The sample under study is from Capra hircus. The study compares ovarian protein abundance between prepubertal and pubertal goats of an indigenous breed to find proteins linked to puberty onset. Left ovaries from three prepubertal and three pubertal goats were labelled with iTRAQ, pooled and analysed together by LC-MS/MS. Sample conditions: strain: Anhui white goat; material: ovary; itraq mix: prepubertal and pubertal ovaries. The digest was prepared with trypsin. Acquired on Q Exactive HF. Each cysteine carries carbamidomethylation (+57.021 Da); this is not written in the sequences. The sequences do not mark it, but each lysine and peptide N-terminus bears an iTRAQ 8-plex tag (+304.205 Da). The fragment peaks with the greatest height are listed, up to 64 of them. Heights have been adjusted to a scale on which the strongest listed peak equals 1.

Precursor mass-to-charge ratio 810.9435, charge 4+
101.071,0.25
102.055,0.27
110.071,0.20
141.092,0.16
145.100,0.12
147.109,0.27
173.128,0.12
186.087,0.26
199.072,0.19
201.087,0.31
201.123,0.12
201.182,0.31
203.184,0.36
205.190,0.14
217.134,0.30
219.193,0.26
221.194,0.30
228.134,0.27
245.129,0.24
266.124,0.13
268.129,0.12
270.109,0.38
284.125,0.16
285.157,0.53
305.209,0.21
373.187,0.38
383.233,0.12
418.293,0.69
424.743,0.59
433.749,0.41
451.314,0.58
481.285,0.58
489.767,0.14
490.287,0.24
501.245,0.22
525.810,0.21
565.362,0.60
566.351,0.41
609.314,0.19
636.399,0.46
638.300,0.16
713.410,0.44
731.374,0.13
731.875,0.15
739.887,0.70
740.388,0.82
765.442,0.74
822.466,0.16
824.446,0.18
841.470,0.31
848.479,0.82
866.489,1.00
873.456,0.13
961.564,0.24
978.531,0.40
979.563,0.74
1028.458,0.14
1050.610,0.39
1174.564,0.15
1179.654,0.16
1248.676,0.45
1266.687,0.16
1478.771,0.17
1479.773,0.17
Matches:
  LFAETLAESLVQGVPFQQHQFDK: confident
Modifications: only the fixed ones | Formula: C135[13C]14H230N36[15N]2O42 | Matched intensity: 73% | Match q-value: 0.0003 | Precursor neutral mass: 3239.745 Da | Order not fixed by the main ion series: L10-V14, P15-Q18
Annotated peaks:
101.071,0.25 "imm. Q"
102.055,0.27 "imm. E"
110.071,0.20 "imm. H"
141.092,0.16 "none"
145.100,0.12 "none"
147.109,0.27 "none"
173.128,0.12 "internal SL-CO"
186.087,0.26 "internal QG"
199.072,0.19 "none"
201.087,0.31 "internal AE"
201.123,0.12 "internal SL"
201.182,0.31 "none"
203.184,0.36 "none"
205.190,0.14 "none"
217.134,0.30 "internal PF-CO"
219.193,0.26 "none"
221.194,0.30 "none"
228.134,0.27 "internal VQ"
245.129,0.24 "internal PF"
266.124,0.13 "internal QH"
268.129,0.12 "none"
270.109,0.38 "none"
284.125,0.16 "none"
285.157,0.53 "internal VQG"
305.209,0.21 "none"
373.187,0.38 "internal PFQ"
383.233,0.12 "none"
418.293,0.69 "b1"
424.743,0.59 "none"
433.749,0.41 "none"
451.314,0.58 "y1"
481.285,0.58 "none"
489.767,0.14 "y5(2+)"
490.287,0.24 "none"
501.245,0.22 "internal PFQQ"
525.810,0.21 "none"
565.362,0.60 "b2"
566.351,0.41 "y2"
609.314,0.19 "y7-NH3(2+)"
636.399,0.46 "b3"
638.300,0.16 "internal PFQQH"
713.410,0.44 "y3"
731.374,0.13 "y9-NH3(2+)"
731.875,0.15 "y9-NH3(2+) iso1"
739.887,0.70 "y9(2+)"
740.388,0.82 "y9(2+) iso1"
765.442,0.74 "b4"
822.466,0.16 "none"
824.446,0.18 "y4-NH3"
841.470,0.31 "y4"
848.479,0.82 "b5-H2O"
866.489,1.00 "b5"
873.456,0.13 "y12-NH3(2+)"
961.564,0.24 "b6-H2O"
978.531,0.40 "y5"
979.563,0.74 "b6"
1028.458,0.14 "none"
1050.610,0.39 "b7"
1174.564,0.15 "none"
1179.654,0.16 "b8"
1248.676,0.45 "b9-H2O"
1266.687,0.16 "b9"
1478.771,0.17 "y9"
1479.773,0.17 "y9 iso1"